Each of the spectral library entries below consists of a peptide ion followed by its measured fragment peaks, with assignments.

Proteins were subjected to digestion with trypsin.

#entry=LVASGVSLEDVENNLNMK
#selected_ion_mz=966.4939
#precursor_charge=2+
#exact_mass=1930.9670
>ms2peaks
[110.071, 0.12]
[120.081, 0.18]
[129.100, 0.49]
[136.075, 0.22]
[147.109, 0.21]
[174.159, 0.30]
[185.164, 0.48] "a2"
[199.160, 0.21]
[201.116, 0.12]
[213.157, 0.49] "b2"
[216.108, 0.13]
[227.173, 0.17]
[244.119, 0.21]
[284.179, 0.20]
[287.172, 0.15]
[315.167, 0.13] "internal VASG"
[392.189, 0.18] "y3"
[428.249, 0.19] "b5"
[619.326, 0.18] "y5"
[733.367, 0.28] "y6"
[784.361, 0.18]
[802.384, 0.12]
[812.361, 0.16]
[830.368, 0.17]
[859.372, 0.21]
[862.409, 0.38] "y7"
[902.429, 0.14]
[948.452, 0.19]
[961.477, 0.34] "y8"
[1076.505, 0.45] "y9"
[1187.545, 0.16] "y10-18"
[1205.548, 0.64] "y10"
[1318.626, 0.35] "y11"
[1387.625, 0.15] "y12-18"
[1405.662, 1.00] "y12"
[1504.753, 0.12] "y13"
[1561.763, 0.16] "y14"
[1583.796, 0.14]
[1648.813, 0.14] "y15"
[1817.893, 0.21]
Match confidence: confident, 99%

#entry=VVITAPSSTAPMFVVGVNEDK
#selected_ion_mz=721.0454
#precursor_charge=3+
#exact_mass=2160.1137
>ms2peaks
[120.081, 0.44] "Imm-F"
[129.098, 0.17]
[153.098, 0.17]
[171.148, 0.65] "a2"
[185.104, 0.12]
[199.144, 0.64] "b2"
[201.106, 0.19] "internal PM-28"
[229.101, 0.20] "internal PM"
[244.099, 0.16]
[254.128, 0.17]
[262.140, 0.19] "y2"
[272.143, 0.13]
[312.220, 0.11]
[337.152, 0.11]
[353.218, 0.18]
[355.159, 0.13]
[367.235, 0.10]
[373.172, 0.11] "y3-18"
[376.164, 0.24]
[395.267, 0.11] "b4-18"
[408.188, 0.14]
[426.199, 0.15]
[466.307, 0.15] "b5-18"
[475.239, 0.19] "internal PMFV"
[484.313, 0.12] "b5"
[505.226, 0.31] "y4"
[604.295, 0.18] "y5"
[629.293, 0.10]
[661.315, 1.00] "y6"
[691.323, 0.10]
[760.384, 0.87] "y7"
[859.451, 0.41] "y8"
[870.434, 0.18]
[887.412, 0.11]
[919.434, 0.13]
[1006.520, 0.46] "y9"
[1048.482, 0.10]
[1137.561, 0.16] "y10"
[1179.529, 0.12]
[1234.611, 0.62] "y11"
Match confidence: confident, 99%

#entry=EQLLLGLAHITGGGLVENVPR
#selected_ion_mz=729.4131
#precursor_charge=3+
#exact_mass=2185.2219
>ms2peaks
[102.055, 0.10] "a1"
[110.071, 0.17] "Imm-H"
[120.080, 0.06]
[129.074, 0.27]
[147.083, 0.10]
[209.101, 0.08]
[223.126, 0.09]
[240.098, 0.31] "b2-18"
[251.150, 0.07] "internal HI"
[258.109, 0.31] "b2"
[272.172, 0.10] "y2"
[322.186, 0.06] "internal LAH"
[325.185, 0.12]
[353.182, 0.43] "b3-18"
[371.199, 0.15]
[379.209, 0.13] "internal GLAH"
[464.298, 0.09]
[466.261, 0.10]
[472.265, 0.06]
[485.284, 0.12] "y4"
[492.291, 0.20]
[593.332, 0.05]
[595.444, 0.08]
[605.378, 0.14]
[614.325, 0.17] "y5"
[713.398, 0.17] "y6"
[718.464, 0.09]
[883.500, 0.07] "y8"
[940.524, 0.11] "y9"
[997.541, 0.39] "y10"
[1098.590, 1.00] "y11"
[1211.675, 0.45] "y12"
[1348.733, 0.38] "y13"
[1419.765, 0.07]
[1419.773, 0.11] "y14"
[1589.877, 0.44] "y16"
[1685.944, 0.05] "y17-17"
[1702.963, 0.47] "y17"
[1816.049, 0.34] "y18"
[1930.135, 0.33]
Match confidence: confident, 99%

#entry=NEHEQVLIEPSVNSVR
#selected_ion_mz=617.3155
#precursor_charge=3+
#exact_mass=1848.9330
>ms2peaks
[120.081, 0.13]
[129.099, 0.35]
[136.078, 0.09]
[145.076, 0.04]
[147.108, 0.08]
[159.094, 0.09]
[175.122, 0.13] "y1"
[187.110, 0.05] "internal SV"
[213.117, 0.03]
[215.134, 0.09]
[219.134, 0.14]
[355.207, 0.28]
[414.237, 0.05]
[475.264, 0.08] "y4"
[549.315, 0.04]
[574.333, 0.09] "y5"
[588.345, 0.05]
[638.251, 0.18] "b5"
[661.364, 0.19] "y6"
[685.364, 0.20]
[709.329, 0.07] "a6"
[737.316, 0.43] "b6"
[741.394, 0.05] "y7-17"
[748.391, 0.05]
[758.417, 1.00] "y7"
[805.393, 0.05]
[817.476, 0.04]
[822.418, 0.10] "a7"
[847.420, 0.09]
[850.407, 0.37] "b7"
[869.444, 0.07] "y8-18"
[877.430, 0.05]
[887.461, 0.17] "y8"
[963.493, 0.08] "b8"
[990.521, 0.08]
[1000.541, 0.12] "y9"
[1049.549, 0.06]
[1049.553, 0.07]
[1215.637, 0.06]
[1710.826, 0.10]
Match confidence: confident, 99%